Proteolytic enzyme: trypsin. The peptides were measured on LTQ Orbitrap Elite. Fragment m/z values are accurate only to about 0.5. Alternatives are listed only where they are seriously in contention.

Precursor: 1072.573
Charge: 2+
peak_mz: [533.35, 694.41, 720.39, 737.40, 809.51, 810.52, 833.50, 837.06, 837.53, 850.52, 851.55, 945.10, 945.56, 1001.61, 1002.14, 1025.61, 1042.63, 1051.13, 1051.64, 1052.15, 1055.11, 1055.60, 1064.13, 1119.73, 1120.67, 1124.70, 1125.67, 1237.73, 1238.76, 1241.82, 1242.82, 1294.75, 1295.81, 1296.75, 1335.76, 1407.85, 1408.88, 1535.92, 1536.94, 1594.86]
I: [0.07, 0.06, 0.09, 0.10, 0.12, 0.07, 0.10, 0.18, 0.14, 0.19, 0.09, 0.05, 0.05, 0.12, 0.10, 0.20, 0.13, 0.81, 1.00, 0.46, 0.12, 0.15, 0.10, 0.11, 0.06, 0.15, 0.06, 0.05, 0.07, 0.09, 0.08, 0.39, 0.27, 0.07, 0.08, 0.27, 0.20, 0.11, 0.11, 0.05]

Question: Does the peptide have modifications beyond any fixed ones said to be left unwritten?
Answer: Yes (carbamylation on the N-terminus).

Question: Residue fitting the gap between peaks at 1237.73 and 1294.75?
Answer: Peak-to-peak difference 57.02; matches glycine (G), residue mass 57.02.

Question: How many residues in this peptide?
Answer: It contains 18 residues.

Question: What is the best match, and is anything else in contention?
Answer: [Carbamyl]-VLTDHQIGLVTDYLWSLK 85%

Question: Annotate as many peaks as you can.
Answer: 1294.75: y11 | 1407.85: y12 | 1295.81: y11 M+1 | 1025.61: y8 | 1408.88: y12 M+1 | 850.52: b7 | 837.06: y14(2+) | 1124.70: y9 | 1001.61: y17(2+) | 809.51: y6 | 1535.92: y13 | 1536.94: y13 M+1 | 1119.73: b10 | 737.40: b6 | 833.50: b7-NH3 | 720.39: b6-NH3 | 851.55: b7 M+1 | 1335.76: b12 | 810.52: y6 M+1 | 533.35: y4 | 1120.67: b10 M+1 | 1125.67: y9 M+1 | 945.10: y16(2+) | 1237.73: y10 | 1594.86: b14-NH3